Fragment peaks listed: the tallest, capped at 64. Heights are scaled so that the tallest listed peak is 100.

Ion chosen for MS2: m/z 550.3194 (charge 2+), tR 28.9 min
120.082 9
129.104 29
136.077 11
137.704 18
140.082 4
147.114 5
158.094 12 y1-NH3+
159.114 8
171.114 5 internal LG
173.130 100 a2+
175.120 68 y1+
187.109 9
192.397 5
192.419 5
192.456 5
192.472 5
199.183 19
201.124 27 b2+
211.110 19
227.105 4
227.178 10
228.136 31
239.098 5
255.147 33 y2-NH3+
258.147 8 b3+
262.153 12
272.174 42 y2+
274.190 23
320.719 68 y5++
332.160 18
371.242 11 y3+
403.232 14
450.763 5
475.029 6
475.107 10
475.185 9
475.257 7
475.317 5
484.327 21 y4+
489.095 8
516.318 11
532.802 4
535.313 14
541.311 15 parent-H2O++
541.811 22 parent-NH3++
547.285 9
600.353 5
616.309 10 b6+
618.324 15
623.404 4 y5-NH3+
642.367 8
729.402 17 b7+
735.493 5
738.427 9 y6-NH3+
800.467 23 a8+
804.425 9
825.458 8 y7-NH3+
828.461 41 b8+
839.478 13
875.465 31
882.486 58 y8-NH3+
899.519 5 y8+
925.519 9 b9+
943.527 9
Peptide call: SLGSDRLVPR [firm]
Mods: none; Monoisotopic mass: 1098.6146 Da; Matched intensity: 58%; Cleavages seen: 7 of 9; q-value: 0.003; Organism: Homo sapiens; Specificity: one end was not made by the enzyme; Order taken from the database: S1-L2, S4-D5

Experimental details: Species sampled: Homo sapiens. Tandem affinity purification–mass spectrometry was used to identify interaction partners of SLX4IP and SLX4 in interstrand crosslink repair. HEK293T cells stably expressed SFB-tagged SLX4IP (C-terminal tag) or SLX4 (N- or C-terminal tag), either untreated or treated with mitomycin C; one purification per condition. Protein cleavage by trypsin. Instrument = Q Exactive; fragmentation = HCD.